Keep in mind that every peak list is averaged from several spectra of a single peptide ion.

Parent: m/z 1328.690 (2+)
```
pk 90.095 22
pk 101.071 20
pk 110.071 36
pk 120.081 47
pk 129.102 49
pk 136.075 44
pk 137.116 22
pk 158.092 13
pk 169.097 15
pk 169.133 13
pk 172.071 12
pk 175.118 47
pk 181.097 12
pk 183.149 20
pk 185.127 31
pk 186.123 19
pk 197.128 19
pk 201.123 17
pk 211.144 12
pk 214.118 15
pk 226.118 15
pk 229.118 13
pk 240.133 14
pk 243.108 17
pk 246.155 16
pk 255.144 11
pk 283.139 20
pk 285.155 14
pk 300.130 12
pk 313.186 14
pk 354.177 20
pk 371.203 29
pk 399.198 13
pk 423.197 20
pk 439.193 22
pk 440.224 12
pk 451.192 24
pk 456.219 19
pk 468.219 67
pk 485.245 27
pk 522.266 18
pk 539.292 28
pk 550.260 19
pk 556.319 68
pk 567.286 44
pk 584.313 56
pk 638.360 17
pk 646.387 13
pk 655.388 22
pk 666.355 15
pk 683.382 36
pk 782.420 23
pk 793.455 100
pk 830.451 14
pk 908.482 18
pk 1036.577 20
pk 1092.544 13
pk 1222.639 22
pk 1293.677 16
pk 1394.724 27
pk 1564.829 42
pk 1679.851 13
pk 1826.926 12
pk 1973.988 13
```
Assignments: 793.455: y7, 556.319: a6, 468.219: b5-NH3, 584.313: b6, 175.118: y1, 120.081: Imm-F, 567.286: b6-NH3, 1564.829: y15, 683.382: b7, 371.203: b4, 485.245: b5, 1394.724: y13, 1222.639: y11, 655.388: a7, 1036.577: y9, 283.139: b3-NH3, 354.177: b4-NH3, 186.123: b2, 908.482: y8, 243.108: internal GNA, 1293.677: y12, 246.155: y2, 214.118: internal NV, 666.355: b7-NH3, 169.097: b2-NH3, 830.451: b8, 285.155: internal ANV, 313.186: internal NVV, 646.387: y6, 399.198: internal NANV, 1092.544: b10, 158.092: y1-NH3, 1973.988: y18, 1679.851: y16, 1826.926: y17, 300.130: internal NAN, 172.071: internal GN
Putative peptide: KGNANVVFFDGITAGEKDFSTLVAR (high, 99%)
Calculated mass: 2655.3657 Da
Share of listed intensity explained: 63%
Organism: Escherichia coli

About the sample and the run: organism=Escherichia coli. Which fragmentation method? HCD.